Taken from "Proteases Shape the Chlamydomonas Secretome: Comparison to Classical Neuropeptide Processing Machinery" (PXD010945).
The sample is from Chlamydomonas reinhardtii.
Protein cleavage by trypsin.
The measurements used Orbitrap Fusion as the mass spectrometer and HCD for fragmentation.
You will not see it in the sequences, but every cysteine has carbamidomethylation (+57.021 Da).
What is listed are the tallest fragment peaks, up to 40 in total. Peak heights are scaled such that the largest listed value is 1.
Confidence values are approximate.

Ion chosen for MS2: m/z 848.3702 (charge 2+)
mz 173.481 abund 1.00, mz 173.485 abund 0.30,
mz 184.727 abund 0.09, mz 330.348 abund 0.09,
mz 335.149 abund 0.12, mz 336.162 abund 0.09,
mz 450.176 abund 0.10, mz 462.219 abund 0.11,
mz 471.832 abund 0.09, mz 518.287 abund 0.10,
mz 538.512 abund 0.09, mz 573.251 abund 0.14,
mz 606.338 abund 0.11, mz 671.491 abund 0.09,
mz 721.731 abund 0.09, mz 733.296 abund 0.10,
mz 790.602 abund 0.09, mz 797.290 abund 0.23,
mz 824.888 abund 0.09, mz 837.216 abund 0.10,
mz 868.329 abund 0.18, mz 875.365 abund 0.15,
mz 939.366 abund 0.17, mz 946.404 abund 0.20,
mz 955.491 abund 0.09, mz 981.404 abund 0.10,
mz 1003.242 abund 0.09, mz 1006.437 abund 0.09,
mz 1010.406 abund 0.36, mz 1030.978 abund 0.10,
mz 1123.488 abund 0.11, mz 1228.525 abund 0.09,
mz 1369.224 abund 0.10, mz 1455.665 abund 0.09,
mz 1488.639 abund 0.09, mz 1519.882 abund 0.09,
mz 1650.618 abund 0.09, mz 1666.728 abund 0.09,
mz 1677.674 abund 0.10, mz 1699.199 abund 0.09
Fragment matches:
- 335.149: y2
- 450.176: y3
- 797.290: y6
- 868.329: y7
- 939.366: y8
- 1010.406: y9
- 1123.488: y10
- 573.251: b5
- 733.296: y6-CH4SO
- 875.365: y8-CH4SO
- 946.404: y9-CH4SO
Assignment: LTDDQLAAAAM[+15.9949]EDCR, near certain
Modifications: oxidation on M11 | Error: +1.1 ppm | Explained intensity: 33% | Cleavages seen: 7 of 14 | Source protein: ADP-ribosylglycohydrolase (CHLRE_16g674700v5, A0A2K3CVH3) | Residues: 163-177 | Protein's organism: Chlamydomonas reinhardtii | Precursor neutral mass: 1694.726 Da | Order taken from the database: L1-Q5, A10-E12, C14-R15